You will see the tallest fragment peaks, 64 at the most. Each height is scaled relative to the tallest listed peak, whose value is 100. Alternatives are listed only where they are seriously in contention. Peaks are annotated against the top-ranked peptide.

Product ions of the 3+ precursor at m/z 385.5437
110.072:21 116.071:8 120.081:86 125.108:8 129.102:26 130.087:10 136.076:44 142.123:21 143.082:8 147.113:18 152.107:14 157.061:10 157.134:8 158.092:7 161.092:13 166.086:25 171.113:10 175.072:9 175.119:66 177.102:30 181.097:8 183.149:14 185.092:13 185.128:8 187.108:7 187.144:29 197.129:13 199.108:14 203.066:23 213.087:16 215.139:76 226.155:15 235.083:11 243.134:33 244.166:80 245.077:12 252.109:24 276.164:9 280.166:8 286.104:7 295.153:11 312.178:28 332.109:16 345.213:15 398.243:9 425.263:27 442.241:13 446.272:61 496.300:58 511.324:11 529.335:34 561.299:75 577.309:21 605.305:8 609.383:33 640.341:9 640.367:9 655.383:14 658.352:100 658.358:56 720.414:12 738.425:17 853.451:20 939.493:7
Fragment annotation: 175.119 is y1, 312.178 is y2, 425.263 is y3, 496.300 is y4, 609.383 is y5, 738.425 is y6, 853.451 is y7, 215.139 is b2, 158.092 is y1-NH3, 295.153 is y2-NH3, 720.414 is y6-H2O, 197.129 is b2-H2O, 187.144 is a2, 332.109 is internal SDE, 110.072 is H immonium
Assignment: LTSDELAIHR
Conf.: 99%
Mods: none
Calculated mass: 1153.6091 Da
Precursor mass error: +0.1 ppm
Intensity explained: 28%
Backbone bonds with an ion: 8 of 9
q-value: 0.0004
From protein: SFRICE_003427 (SFRICE_003427, A0A2H1W2M2)
Position in protein: 116-125
Organism: Spodoptera frugiperda
Precursor neutral mass: 1153.609 Da

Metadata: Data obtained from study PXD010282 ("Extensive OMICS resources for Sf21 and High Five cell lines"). Species listed for the study: Spodoptera frugiperda and Trichoplusia ni. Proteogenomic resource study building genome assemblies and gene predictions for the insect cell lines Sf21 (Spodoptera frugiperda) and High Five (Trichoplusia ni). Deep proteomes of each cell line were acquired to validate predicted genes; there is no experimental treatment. Experimental condition: strain: Sf21; material: cells; extract: tryptic peptides, high pH reversed-phase prefractionated; method: MaxQuant Andromeda peak list, HCD FTMS. Protein digestion was performed with trypsin. The software merged each recognised isotope cluster into one peak at charge 1.